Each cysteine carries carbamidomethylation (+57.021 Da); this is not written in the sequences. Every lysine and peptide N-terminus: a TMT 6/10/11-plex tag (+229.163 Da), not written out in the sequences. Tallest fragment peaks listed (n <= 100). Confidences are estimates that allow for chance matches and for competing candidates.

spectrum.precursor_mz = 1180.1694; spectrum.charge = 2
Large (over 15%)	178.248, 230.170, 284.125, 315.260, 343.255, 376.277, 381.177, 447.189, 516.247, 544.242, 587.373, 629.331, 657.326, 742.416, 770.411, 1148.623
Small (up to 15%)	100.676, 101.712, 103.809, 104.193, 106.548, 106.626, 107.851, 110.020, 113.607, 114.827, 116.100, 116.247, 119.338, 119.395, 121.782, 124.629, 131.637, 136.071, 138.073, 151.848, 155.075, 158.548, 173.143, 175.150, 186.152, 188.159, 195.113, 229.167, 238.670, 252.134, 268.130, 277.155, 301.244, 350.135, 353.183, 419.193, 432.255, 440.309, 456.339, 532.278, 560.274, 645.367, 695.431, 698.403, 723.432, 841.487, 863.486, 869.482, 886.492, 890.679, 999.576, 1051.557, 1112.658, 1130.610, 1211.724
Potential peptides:
1) LPPGEYILVPSTFEPNK [firm]
PTMs: only the fixed ones
Monoisotopic mass: 2358.3241 Da
Source protein: Calpain-2 catalytic subunit (CAPN2, P17655)
Stretches of unproven order: P3-E5, S11-T12, F13-E14, P15-N16
Matched peaks: [(376.277, "y1"), (587.373, "y3"), (863.486, "y5"), (1051.557, "y7"), (1148.623, "y8"), (343.255, "b1"), (440.309, "b2"), (723.432, "b5"), (886.492, "b6"), (999.576, "b7"), (1112.658, "b8"), (1211.724, "b9"), (698.403, "y4-H2O"), (1130.610, "y8-H2O"), (315.260, "a1"), (695.431, "a5"), (252.134, "PPG internal"), (284.125, "PGE internal"), (350.135, "GEY internal"), (381.177, "PPGE internal"), (447.189, "PGEY internal"), (544.242, "PPGEY internal"), (560.274, "PGEYI internal"), (657.326, "PPGEYI internal"), (230.170, "whole tag")]

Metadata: Sample: Homo sapiens. Sample conditions: material: secretome (cell culture supernatant). Proteins were subjected to digestion with trypsin. Mass spectrometer: Q Exactive.